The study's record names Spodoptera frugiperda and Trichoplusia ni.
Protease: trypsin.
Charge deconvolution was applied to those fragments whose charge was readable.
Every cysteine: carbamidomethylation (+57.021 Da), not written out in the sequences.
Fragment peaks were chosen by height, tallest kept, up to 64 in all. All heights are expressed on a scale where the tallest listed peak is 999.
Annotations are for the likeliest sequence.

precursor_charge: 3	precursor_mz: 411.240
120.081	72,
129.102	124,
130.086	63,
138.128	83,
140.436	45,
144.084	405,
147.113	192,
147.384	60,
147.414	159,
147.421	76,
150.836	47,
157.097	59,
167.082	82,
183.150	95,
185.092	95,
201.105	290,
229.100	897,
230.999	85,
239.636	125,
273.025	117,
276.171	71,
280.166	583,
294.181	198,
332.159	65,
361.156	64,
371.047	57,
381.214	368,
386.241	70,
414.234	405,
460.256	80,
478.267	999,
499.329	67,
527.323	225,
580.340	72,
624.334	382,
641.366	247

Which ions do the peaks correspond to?
  147.113 y1 +K
  294.181 y2 +F
  381.214 y3 +S
  478.267 y4 +P
  239.636 y4²⁺
  414.234 b4
  527.323 b5 +I
  641.366 b6 +N
  129.102 y1-H2O
  130.086 y1-NH3
  276.171 y2-H2O
  460.256 y4-H2O
  624.334 b6-NH3
  386.241 a4
  157.097 internal PS-CO
  167.082 internal PS-H2O
  185.092 internal PS
  332.159 internal PSF
  120.081 immonium F

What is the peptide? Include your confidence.
- KGEVINIPSFK (confident, 99%)

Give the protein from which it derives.
SFRICE_008493 (SFRICE_008493, A0A2H1WYN9, Spodoptera frugiperda), residues 392 to 402 (other genes whose proteins hold it: 2).

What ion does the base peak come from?
At m/z 478.267 the ion is y4, which denotes the last 4 residues (PSFK), charge 1+.

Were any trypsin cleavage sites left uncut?
1 found, after K1.

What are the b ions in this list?
b4, b5 and b6.